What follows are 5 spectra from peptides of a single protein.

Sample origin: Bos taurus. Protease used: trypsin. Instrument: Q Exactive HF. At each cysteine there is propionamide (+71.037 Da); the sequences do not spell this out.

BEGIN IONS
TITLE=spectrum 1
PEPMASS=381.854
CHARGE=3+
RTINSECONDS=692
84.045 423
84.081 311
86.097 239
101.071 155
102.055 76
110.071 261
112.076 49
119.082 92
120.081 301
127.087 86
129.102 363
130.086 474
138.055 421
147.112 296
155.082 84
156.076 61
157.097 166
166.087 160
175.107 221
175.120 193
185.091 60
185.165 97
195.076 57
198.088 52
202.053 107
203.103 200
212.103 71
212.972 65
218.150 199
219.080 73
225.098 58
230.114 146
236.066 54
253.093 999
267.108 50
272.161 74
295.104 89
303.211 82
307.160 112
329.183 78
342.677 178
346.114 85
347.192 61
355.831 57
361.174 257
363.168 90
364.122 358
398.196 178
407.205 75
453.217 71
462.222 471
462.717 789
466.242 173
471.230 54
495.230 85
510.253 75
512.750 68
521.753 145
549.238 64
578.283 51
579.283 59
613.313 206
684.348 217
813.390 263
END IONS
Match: TTQEAFM(+31.99)KR (0.90)
Matched peaks: 175.12: y1 | 303.21: y2 | 466.24: y3 | 613.31: y4 | 307.16: y4++ | 684.35: y5 | 342.68: y5++ | 813.39: y6 | 407.21: y6++ | 471.23: y7++ | 521.75: y8++ | 203.10: b2 | 398.20: y6-H2O++ | 462.22: y7-H2O++ | 462.72: y7-NH3++ | 512.75: y8-H2O++ | 185.09: b2-H2O | 175.11: a2 | 84.05: imm(E-H2O) | 84.08: imm(K-NH3) | 101.07: imm(Q) | 102.06: imm(E) | 120.08: imm(F)

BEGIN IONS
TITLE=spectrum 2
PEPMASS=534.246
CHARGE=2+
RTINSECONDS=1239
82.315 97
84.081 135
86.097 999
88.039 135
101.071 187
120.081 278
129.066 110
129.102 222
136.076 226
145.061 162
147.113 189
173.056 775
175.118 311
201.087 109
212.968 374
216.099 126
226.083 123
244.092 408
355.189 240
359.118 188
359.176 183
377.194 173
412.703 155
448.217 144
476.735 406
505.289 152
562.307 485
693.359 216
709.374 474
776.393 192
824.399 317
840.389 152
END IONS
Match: DGADFGKW(+15.99)R (0.90)
Matched peaks: 175.12: y1 | 377.19: y2 | 505.29: y3 | 562.31: y4 | 709.37: y5 | 355.19: y5++ | 824.40: y6 | 412.70: y6++ | 448.22: y7++ | 476.74: y8++ | 173.06: b2 | 244.09: b3 | 359.12: b4 | 226.08: b3-H2O | 88.04: a1 | 145.06: a2 | 216.10: a3 | 101.07: internal GA-CO | 129.07: internal GA | 84.08: imm(K-NH3) | 120.08: imm(F)

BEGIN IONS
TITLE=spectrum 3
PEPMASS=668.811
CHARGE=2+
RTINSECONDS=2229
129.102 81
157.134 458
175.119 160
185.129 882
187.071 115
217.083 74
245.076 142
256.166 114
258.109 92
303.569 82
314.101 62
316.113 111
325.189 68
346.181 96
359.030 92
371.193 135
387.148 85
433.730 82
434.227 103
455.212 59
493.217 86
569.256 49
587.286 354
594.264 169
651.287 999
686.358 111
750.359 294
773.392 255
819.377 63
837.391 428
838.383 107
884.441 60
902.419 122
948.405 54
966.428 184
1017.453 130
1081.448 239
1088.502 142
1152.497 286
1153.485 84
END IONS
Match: LAADESVGTM(+15.99)GNR (0.99)
Matched peaks: 175.12: y1 | 346.18: y3 | 493.22: y4 | 594.26: y5 | 651.29: y6 | 750.36: y7 | 837.39: y8 | 966.43: y9 | 1081.45: y10 | 1152.50: y11 | 185.13: b2 | 256.17: b3 | 371.19: b4 | 587.29: y6-CH4SO | 686.36: y7-CH4SO | 773.39: y8-CH4SO | 819.38: y8-H2O | 948.41: y9-H2O | 1017.45: y10-CH4SO | 1088.50: y11-CH4SO | 569.26: b6-H2O | 157.13: a2 | 187.07: internal AD | 217.08: internal ES | 245.08: internal DE | 258.11: internal AAD | 316.11: internal ADE | 387.15: internal AADE

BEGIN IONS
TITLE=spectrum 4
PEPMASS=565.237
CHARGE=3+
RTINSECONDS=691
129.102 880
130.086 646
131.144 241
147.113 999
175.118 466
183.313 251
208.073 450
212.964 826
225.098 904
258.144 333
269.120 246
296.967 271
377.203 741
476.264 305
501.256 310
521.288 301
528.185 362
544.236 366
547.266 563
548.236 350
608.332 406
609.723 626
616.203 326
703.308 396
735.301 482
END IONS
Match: SHDM(+15.99)EHCQYVTEK (0.99)
Matched peaks: 147.11: y1 | 377.20: y3 | 476.26: y4 | 735.30: y11++ | 225.10: b2 | 616.20: b5 | 528.19: b8++ | 609.72: b9++ | 129.10: y1-H2O | 130.09: y1-NH3 | 258.14: y2-H2O | 703.31: y11-CH4SO++

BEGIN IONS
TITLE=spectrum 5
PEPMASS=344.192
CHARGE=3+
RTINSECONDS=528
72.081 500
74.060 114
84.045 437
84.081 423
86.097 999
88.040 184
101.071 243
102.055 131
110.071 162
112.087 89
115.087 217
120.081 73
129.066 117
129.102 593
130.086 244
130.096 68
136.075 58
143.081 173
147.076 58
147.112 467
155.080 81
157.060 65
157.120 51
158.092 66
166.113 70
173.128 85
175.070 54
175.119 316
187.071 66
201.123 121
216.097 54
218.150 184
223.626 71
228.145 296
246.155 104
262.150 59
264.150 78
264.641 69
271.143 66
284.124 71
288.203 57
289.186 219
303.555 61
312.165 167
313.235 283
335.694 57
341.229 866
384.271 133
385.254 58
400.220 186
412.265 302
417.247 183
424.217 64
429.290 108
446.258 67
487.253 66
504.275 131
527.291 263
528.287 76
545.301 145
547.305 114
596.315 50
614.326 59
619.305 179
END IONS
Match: RALAN(+0.98)SQAAK (0.99)
Matched peaks: 147.11: y1 | 74.06: y1++ | 218.15: y2 | 289.19: y3 | 417.25: y4 | 504.28: y5 | 619.31: y6 | 228.15: b2 | 341.23: b3 | 412.27: b4 | 527.29: b5 | 264.15: b5++ | 614.33: b6 | 129.10: y1-H2O | 130.09: y1-NH3 | 201.12: y2-NH3 | 400.22: y4-NH3 | 487.25: y5-NH3 | 596.32: b6-H2O | 313.24: a3 | 384.27: a4 | 115.09: internal AA-CO | 143.08: internal AA | 187.07: internal AN(+0.98) | 216.10: internal SQ | 84.05: imm(Q-NH3) | 84.08: imm(K-NH3) | 86.10: imm(L/I) | 101.07: imm(Q) | 112.09: imm(R-NH3)

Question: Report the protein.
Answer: Fructose-bisphosphate aldolase B (ALDOB, Q3T0S5).

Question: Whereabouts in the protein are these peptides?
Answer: LAADESVGTMGNR (31-43), DGADFGKWR (141-149), SHDMEHCQYVTEK (196-208), TTQEAFMKR (323-331), RALANSQAAK (331-340).

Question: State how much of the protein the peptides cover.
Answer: Coverage: 53 of 364 residues, 15%.